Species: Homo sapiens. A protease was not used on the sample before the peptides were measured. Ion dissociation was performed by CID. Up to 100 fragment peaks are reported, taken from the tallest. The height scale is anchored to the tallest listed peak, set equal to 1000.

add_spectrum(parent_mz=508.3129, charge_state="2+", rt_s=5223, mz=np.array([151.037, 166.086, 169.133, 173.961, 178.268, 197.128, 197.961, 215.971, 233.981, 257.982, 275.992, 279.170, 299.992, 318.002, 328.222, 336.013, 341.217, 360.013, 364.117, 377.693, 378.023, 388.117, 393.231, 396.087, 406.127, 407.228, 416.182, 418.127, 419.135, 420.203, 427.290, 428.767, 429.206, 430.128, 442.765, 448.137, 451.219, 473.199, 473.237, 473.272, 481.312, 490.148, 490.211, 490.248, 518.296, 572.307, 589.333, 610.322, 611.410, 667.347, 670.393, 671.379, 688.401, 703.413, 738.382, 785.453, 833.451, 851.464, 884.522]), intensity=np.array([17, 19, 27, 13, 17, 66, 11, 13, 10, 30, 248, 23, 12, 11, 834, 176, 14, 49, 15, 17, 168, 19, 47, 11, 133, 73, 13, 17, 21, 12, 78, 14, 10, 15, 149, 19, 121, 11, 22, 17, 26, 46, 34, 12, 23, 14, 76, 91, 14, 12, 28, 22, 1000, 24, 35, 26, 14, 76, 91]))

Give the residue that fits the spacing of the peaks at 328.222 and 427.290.
The two peaks differ by 99.068; this matches valine (V), residue mass 99.068.

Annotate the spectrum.
169.133 is int. VP-CO | 197.128 is int. VP | 328.222 is y3+ | 427.290 is y4+ | 518.296 is b4+ | 572.307 is b5-NH3+ | 589.333 is b5+ | 611.410 is y6+ | 670.393 is b6-H2O+ | 671.379 is b6-NH3+ | 688.401 is b6+ | 785.453 is b7+ | 884.522 is b8+

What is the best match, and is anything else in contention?
QYILAVPVL (prob. 0.99)
Probably mixed in: VFTYVGALF, 2+, precursor 508.78. Ions: 166.086 is y1+ | 279.170 is y2+ | 407.228 is y4+ | 610.322 is b5+ | 667.347 is b6+ | 738.382 is b7+ | 851.464 is b8+